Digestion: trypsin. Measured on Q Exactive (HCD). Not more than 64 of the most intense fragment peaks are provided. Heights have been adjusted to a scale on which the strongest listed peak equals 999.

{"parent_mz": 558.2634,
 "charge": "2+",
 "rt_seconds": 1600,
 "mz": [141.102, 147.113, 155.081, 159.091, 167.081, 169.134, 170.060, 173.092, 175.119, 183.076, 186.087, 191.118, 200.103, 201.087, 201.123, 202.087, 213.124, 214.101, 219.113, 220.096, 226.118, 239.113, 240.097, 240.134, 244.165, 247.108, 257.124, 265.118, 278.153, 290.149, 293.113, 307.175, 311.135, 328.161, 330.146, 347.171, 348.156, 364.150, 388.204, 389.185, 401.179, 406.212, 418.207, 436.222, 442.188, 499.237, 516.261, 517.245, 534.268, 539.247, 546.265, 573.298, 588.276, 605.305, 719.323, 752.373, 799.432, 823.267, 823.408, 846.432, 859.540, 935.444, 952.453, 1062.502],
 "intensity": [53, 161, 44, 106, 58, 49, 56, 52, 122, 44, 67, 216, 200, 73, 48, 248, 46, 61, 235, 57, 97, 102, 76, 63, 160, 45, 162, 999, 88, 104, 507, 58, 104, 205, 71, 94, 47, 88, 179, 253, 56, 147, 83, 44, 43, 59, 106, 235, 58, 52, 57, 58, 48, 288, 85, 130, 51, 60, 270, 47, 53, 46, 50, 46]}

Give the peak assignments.
147.113 y1+ +K, 278.153 y2+ +M, 406.212 y3+ +Q, 534.268 y4+ +Q, 605.305 y5+ +A, 752.373 y6+ +F, 823.408 y7+ +A, 952.453 y8+ +E, 293.113 b2+ +YE, 364.150 b3+ +A, 388.204 y3-H2O+, 389.185 y3-NH3+, 516.261 y4-H2O+, 517.245 y4-NH3+, 588.276 y5-NH3+, 265.118 a2+, 173.092 internal EA-CO, 183.076 internal EA-H2O, 191.118 internal AF-CO, 200.103 internal AQ, 201.087 internal EA, 219.113 internal AF, 257.124 internal QQ, 290.149 internal AFA, 328.161 internal AQQ, 330.146 internal EAF-H2O, 347.171 internal FAQ, 348.156 internal EAF, 418.207 internal AFAQ

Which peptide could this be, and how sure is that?
YEAFAQQMK, probability 99%

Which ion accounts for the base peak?
Peak m/z 265.118 -> a2+: the first 2 residues (YE), charge 1+, minus CO.

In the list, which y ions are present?
y1, y2, y3, y4, y5, y6, y7 and y8.

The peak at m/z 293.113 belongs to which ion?
The ion b2+ gives the peak at m/z 293.113; it corresponds to the first 2 residues (YE), charge 1+.